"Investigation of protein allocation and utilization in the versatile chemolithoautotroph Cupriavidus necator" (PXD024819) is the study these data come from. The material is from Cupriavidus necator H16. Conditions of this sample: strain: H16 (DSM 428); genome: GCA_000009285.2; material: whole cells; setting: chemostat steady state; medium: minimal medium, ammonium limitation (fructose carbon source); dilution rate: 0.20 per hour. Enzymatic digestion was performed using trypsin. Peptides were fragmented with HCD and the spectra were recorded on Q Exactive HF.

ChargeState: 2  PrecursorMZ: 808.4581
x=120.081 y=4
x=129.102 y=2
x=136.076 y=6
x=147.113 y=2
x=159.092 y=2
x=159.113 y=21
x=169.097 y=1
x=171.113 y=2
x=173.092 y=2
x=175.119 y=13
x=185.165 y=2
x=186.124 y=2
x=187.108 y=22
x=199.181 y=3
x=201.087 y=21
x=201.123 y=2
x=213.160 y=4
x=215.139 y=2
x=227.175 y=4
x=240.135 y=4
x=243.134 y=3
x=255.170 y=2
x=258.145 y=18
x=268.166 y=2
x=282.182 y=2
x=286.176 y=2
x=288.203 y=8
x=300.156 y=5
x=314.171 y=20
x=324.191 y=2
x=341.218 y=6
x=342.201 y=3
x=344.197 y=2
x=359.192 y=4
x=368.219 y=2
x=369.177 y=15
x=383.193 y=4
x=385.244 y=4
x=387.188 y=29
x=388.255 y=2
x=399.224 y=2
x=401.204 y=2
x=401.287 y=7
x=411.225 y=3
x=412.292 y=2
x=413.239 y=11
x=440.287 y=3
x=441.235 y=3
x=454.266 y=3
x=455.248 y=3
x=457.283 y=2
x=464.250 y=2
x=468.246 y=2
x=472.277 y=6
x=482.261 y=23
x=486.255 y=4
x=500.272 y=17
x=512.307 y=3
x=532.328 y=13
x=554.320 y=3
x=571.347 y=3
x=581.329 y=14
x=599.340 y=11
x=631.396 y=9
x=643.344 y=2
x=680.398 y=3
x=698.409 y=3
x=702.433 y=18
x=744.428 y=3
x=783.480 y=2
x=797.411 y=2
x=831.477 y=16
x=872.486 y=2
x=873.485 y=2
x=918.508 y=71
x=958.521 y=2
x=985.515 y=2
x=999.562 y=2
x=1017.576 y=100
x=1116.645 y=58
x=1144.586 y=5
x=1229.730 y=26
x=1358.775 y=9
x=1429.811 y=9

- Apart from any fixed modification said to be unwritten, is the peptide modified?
  No reportable modification.

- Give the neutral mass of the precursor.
  It is 1614.902 Da, since (m/z − 1.00728) × 2 gives that value.

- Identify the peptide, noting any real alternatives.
  SVAELVVSEAVMLLR (confidence 99%)

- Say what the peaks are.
  a2 159.113, b2-H2O 169.097, int VA 171.113, int AE-CO 173.092, y1 175.119, int LV-CO 185.165, b2 187.108, int LL-CO 199.181, int AE 201.087, int LV 213.160, int EL-CO 215.139, int LL 227.175, b3-H2O 240.135, int EL 243.134, b3 258.145, int VVS-H2O 268.166, int VVS 286.176, y2 288.203, int VAE 300.156, int AEL 314.171, int ELV-H2O 324.191, int ELV 342.201, a4 359.192, b4-H2O 369.177, b4 387.188, y3 401.287, int VAEL 413.239, int VMLL 457.283, a5 472.277, b5-H2O 482.261, b5 500.272, y4 532.328, a6 571.347, b6-H2O 581.329, b6 599.340, y5 631.396, b7-H2O 680.398, b7 698.409, y6 702.433, y7 831.477, y8 918.508, b10 985.515, y9-H2O 999.562, y9 1017.576, y10 1116.645, y11 1229.730, y12 1358.775, y13 1429.811

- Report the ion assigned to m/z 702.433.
  Peak at m/z 702.433, assigned y6: the last 6 residues (AVMLLR), charge 1+.

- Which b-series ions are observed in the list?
  b2, b3, b4, b5, b6, b7 and b10.

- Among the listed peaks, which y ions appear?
  y1, y2, y3, y4, y5, y6, y7, y8, y9, y10, y11, y12 and y13.

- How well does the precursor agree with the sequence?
  The m/z calculates to 808.4580, so the error is +0.1 ppm.